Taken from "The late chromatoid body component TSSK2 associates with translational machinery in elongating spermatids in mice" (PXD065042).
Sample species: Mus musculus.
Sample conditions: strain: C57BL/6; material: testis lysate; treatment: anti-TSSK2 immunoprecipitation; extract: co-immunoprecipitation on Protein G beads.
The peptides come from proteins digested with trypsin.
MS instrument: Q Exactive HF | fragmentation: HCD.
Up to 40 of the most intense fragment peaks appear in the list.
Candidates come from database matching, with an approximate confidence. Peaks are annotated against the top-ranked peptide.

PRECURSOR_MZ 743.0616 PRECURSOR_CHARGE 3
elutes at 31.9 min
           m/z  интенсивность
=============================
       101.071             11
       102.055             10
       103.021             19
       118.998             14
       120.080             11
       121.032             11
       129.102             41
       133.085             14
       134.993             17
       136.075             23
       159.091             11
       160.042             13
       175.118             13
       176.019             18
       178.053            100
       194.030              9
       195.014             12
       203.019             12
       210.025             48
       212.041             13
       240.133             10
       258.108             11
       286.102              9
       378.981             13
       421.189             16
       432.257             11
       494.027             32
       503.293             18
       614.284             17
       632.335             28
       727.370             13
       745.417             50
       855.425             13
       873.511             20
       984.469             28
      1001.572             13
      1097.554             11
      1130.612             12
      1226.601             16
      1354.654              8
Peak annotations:
mz,ion
175.118,y1 +R
432.257,y4 +GLS
503.293,y5 +A
632.335,y6 +E
745.417,y7 +L
873.511,y8 +K
1001.572,y9 +Q
1130.612,y10 +E
614.284,b5
727.370,b6 +L
855.425,b7 +Q
984.469,b8 +E
1097.554,b9 +L
1226.601,b10 +E
1354.654,b11 +Q
258.108,int. EAG
101.071,imm(Q)
102.055,imm(E)
Suggested sequence: RQEAELQELEQKLEAGLSR
Estimated confidence: confident, 99%
Molecular formula: C93H159N29O34
Theoretical neutral mass: 2226.1604 Da
Mass error: +1.1 ppm
Intensity explained: 39%
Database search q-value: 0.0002
Protein match: Testis-specific serine kinase substrate (Tsks, O54887)
Residues: 245-263
Taxon: Mus musculus
Measured neutral mass: 2226.163 Da